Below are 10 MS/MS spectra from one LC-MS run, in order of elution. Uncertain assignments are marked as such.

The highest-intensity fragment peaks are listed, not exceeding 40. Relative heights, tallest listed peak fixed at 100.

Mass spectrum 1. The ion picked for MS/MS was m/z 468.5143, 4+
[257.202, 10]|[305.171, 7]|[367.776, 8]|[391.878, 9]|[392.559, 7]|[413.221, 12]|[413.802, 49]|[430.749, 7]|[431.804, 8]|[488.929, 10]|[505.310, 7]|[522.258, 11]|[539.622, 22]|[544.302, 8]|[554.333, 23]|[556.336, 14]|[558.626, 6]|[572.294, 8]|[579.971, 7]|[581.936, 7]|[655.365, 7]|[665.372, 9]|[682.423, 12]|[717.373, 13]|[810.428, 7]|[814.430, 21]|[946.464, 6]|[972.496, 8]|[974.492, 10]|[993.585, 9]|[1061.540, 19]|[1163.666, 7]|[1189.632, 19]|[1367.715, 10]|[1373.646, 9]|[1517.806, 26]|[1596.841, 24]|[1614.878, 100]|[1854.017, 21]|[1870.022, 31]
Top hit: KKPAEKKPTTEEKKSAA (fairly confident)
Modifications: none
Error: -13.0 ppm
Assigned peaks: b2+ at 257.20, y10-H2O++ at 522.26, b5+ at 554.33, b6-NH3+ at 665.37, b6+ at 682.42, y9-H2O+ at 946.46, y10+ at 1061.54, y11+ at 1189.63, b12+ at 1367.72, y14+ at 1517.81, y15-H2O+ at 1596.84, y15+ at 1614.88

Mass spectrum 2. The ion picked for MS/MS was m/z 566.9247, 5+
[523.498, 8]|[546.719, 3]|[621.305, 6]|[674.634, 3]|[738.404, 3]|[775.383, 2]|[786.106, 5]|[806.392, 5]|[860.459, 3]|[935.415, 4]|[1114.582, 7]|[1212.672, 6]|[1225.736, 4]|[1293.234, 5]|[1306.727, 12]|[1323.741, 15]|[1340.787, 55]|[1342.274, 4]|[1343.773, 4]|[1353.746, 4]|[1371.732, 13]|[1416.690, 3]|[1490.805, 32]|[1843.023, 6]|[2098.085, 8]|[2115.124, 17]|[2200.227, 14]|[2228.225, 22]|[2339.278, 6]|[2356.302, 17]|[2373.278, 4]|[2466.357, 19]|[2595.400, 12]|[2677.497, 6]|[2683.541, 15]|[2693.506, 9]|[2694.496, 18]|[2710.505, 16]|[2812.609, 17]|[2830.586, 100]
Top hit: KVKRNVSERKDHRPETPGIKQKVT (fairly confident)
Modifications: none
Error: -6.3 ppm
Protein match: Pleckstrin and Sec7 domain containing 3 (Psd3, A0A8I5Y8H6)
Species: Rattus norvegicus
Assigned peaks: b20+++ at 786.11, b19++ at 1114.58, b10+ at 1225.74, y22-H2O++ at 1293.23, b22++ at 1306.73, b11-NH3+ at 1323.74, b11+ at 1340.79, y12+ at 1353.75, y13+ at 1490.81, b15-NH3+ at 1843.02, b18-NH3+ at 2098.09, b18+ at 2115.12, a19+ at 2200.23, b19+ at 2228.23, b20-NH3+ at 2339.28, b20+ at 2356.30, b21-H2O+ at 2466.36, b22-NH3+ at 2595.40, b23-H2O+ at 2693.51, b23-NH3+ at 2694.50, precursor+ at 2830.59

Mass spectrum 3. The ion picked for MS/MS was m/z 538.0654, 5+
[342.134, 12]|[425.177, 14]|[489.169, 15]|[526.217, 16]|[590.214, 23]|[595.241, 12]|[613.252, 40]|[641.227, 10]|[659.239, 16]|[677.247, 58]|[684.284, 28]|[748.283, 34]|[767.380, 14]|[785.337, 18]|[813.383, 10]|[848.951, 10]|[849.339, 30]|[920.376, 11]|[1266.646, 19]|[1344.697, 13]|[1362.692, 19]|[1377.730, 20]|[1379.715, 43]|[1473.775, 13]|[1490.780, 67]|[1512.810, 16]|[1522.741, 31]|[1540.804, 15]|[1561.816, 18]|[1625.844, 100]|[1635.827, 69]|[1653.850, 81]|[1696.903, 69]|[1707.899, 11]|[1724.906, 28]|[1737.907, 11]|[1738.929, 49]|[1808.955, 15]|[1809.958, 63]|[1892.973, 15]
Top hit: (+42.01)-ASQKRPSQRHGSKYLATASTM(+15.99)DHA (fairly confident)
Modifications: acetylation on the N-terminus and oxidation on M21
Error: -5.0 ppm
Protein match: Myelin basic protein (Mbp, P02688)
Species: Rattus norvegicus
Assigned peaks: y3+ at 342.13, y8++ at 425.18, y4+ at 489.17, y5-CH4SO+ at 526.22, y5+ at 590.21, y6-CH4SO+ at 613.25, y6-H2O+ at 659.24, y6+ at 677.25, y7-CH4SO+ at 684.28, y7+ at 748.28, y8-CH4SO+ at 785.34, y8+ at 849.34, y9+ at 920.38, b12-H2O+ at 1344.70, b12+ at 1362.69, b13-NH3+ at 1473.78, b13+ at 1490.78, a14+ at 1625.84, b14-H2O+ at 1635.83, b14+ at 1653.85

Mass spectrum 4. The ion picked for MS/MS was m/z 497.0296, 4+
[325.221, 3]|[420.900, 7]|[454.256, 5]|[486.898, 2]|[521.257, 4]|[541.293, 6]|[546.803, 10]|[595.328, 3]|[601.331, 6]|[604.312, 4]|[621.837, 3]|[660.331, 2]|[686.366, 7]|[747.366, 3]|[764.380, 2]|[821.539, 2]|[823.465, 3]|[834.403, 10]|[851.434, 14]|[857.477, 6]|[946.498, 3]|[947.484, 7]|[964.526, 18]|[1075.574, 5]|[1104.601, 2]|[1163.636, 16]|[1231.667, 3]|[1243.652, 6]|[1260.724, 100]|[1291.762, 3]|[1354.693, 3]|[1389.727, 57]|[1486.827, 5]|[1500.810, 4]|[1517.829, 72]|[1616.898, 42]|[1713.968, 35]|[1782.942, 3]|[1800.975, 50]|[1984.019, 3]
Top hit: ALSPVKEPAKISSRATSSR (confident)
Modifications: none
Error: -8.7 ppm
Protein match: Synaptopodin (Synpo, Q9Z327)
Species: Rattus norvegicus
Assigned peaks: int(PVK) at 325.22, y12+++ at 420.90, int(PVKE) at 454.26, y5+ at 521.26, y10++ at 546.80, y12-H2O++ at 621.84, y6-NH3+ at 660.33, y13-H2O++ at 686.37, y7-NH3+ at 747.37, y7+ at 764.38, y8-NH3+ at 834.40, y8+ at 851.43, y16++ at 857.48, y9-H2O+ at 946.50, y9-NH3+ at 947.48, y9+ at 964.53, y10-NH3+ at 1075.57, y11+ at 1163.64, y12-NH3+ at 1243.65, y13+ at 1389.73, y14-NH3+ at 1500.81, y14+ at 1517.83, y15+ at 1616.90, y16+ at 1713.97, y17-H2O+ at 1782.94, y17+ at 1800.98

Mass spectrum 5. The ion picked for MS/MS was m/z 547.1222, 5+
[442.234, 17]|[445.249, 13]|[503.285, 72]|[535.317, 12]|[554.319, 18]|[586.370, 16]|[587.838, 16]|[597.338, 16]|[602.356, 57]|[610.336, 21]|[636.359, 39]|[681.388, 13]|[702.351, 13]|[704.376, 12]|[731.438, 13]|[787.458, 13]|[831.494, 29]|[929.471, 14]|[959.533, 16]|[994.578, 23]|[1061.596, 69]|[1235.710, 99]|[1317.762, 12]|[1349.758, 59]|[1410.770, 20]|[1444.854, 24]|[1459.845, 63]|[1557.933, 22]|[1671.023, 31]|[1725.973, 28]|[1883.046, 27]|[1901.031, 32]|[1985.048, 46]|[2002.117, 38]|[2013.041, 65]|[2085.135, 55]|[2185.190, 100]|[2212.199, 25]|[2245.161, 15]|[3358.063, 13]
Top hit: RPSTLPARDLKPKPITETKVAEKR (fairly confident)
Modifications: none
Error: -4.5 ppm
Protein match: Microtubule-associated protein 4 (Map4, Q5M7W5)
Species: Rattus norvegicus
Assigned peaks: b4+ at 442.23, y4+ at 503.29, b10++ at 554.32, y10++ at 587.84, y5+ at 602.36, y11++ at 636.36, int(PARDLK) at 681.39, y7+ at 831.49, y9+ at 1061.60, b11+ at 1235.71, b14+ at 1557.93, b15+ at 1671.02, b17-H2O+ at 1883.05, b17+ at 1901.03, b18-NH3+ at 1985.05, b18+ at 2002.12, b20-NH3+ at 2212.20

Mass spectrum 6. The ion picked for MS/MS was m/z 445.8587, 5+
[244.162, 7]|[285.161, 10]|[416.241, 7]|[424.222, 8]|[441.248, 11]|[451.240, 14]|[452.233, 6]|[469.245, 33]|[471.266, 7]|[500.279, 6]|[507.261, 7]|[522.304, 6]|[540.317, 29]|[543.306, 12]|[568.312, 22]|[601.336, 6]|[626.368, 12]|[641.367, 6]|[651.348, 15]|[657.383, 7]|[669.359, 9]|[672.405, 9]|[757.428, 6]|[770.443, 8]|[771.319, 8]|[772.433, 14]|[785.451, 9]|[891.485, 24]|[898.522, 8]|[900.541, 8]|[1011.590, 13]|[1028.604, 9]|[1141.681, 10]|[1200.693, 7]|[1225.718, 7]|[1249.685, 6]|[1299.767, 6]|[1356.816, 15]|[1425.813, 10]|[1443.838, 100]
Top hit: RQPSVTISSKIQKTKVEAPK (confident)
Modifications: none
Error: -14.9 ppm
Protein match: Neurofilament medium polypeptide (Nefm, P12839)
Species: Rattus norvegicus
Assigned peaks: y2+ at 244.16, b2+ at 285.16, int(ISSK) at 416.24, a4+ at 441.25, b4-H2O+ at 451.24, b4+ at 469.25, a5+ at 540.32, y5+ at 543.31, b5+ at 568.31, a6+ at 641.37, b6-H2O+ at 651.35, b6+ at 669.36, y14-NH3++ at 770.44, y8+ at 900.54, y9+ at 1028.60, y10+ at 1141.68, y12+ at 1356.82, y13-H2O+ at 1425.81, y13+ at 1443.84

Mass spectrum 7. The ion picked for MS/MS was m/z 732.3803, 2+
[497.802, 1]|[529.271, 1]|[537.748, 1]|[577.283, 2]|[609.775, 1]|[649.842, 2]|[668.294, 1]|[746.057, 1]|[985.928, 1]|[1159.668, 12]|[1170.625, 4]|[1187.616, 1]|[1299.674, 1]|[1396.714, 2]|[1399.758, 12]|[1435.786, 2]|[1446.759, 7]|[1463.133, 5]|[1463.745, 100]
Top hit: (+42.01)-M(+15.99)DPKDRKKIQF (fairly confident)
Modifications: acetylation on the N-terminus and oxidation on M1
Error: -9.7 ppm
Protein match: Protein phosphatase 1 regulatory subunit 1B (Ppp1r1b, Q6J4I0)
Species: Rattus norvegicus
Assigned peaks: b8++ at 529.27, b9-NH3++ at 577.28, b10++ at 649.84, y9+ at 1159.67, b9+ at 1170.63

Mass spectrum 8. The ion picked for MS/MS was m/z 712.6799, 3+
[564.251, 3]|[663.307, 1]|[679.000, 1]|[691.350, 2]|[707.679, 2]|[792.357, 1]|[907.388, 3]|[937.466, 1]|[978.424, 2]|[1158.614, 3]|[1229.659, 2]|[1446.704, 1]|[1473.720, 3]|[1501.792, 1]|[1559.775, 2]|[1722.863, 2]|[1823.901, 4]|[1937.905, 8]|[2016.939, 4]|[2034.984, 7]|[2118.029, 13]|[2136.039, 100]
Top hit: TPNTYLRVNVADEVQRNM(+15.99) (confident)
Modifications: oxidation on M18
Error: -11.7 ppm
Protein match: Beta-adducin (Add2, Q05764)
Species: Rattus norvegicus
Assigned peaks: y4+ at 564.25, y5+ at 663.31, y17+++ at 679.00, precursor-CH4SO+++ at 691.35, y6+ at 792.36, y7+ at 907.39, y8+ at 978.42, b10+ at 1158.61, b11+ at 1229.66, y12+ at 1446.70, b13+ at 1473.72, y13+ at 1559.78, y14+ at 1722.86, y15+ at 1823.90, y16+ at 1937.91, y17-H2O+ at 2016.94, y17+ at 2034.98, precursor+ at 2136.04

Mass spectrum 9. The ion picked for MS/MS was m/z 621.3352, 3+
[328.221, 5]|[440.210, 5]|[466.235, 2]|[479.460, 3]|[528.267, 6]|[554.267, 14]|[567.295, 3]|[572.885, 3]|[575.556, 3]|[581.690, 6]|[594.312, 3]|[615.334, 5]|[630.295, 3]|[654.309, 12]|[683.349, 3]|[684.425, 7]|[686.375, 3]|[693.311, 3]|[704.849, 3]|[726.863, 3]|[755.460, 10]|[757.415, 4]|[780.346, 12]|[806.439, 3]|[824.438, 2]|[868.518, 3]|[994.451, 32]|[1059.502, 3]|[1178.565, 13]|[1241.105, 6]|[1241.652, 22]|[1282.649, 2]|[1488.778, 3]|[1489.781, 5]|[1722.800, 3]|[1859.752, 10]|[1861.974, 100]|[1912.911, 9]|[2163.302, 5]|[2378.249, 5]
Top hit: (+42.01)-SRELHDVDLAEVKPLV (confident)
Modifications: acetylation on the N-terminus
Error: -5.8 ppm
Protein match: Protein NDRG1 (Ndrg1, Q6JE36)
Species: Rattus norvegicus
Assigned peaks: y3+ at 328.22, b7++ at 440.21, b4+ at 528.27, b9++ at 554.27, precursor-H2O+++ at 615.33, b11++ at 654.31, y6+ at 684.43, y7+ at 755.46, b6+ at 780.35, y8+ at 868.52, b8+ at 994.45, b10+ at 1178.57, precursor+ at 1861.97

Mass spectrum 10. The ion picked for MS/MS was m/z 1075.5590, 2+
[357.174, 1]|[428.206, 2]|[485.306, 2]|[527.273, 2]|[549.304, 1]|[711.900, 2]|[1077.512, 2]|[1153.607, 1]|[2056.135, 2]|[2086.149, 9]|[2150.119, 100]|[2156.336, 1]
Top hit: (+42.01)-ASGVAVSDGVIKVFNDM(+15.99)KVR (tentative)
Assigned peaks: b4+ at 357.17, b5+ at 428.21, b6+ at 527.27, y4+ at 549.30, precursor+ at 2150.12

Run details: The biological material was derived from Rattus norvegicus. These peptides were analyzed without prior protease digestion. The mass spectrometer was timsTOF Pro 2.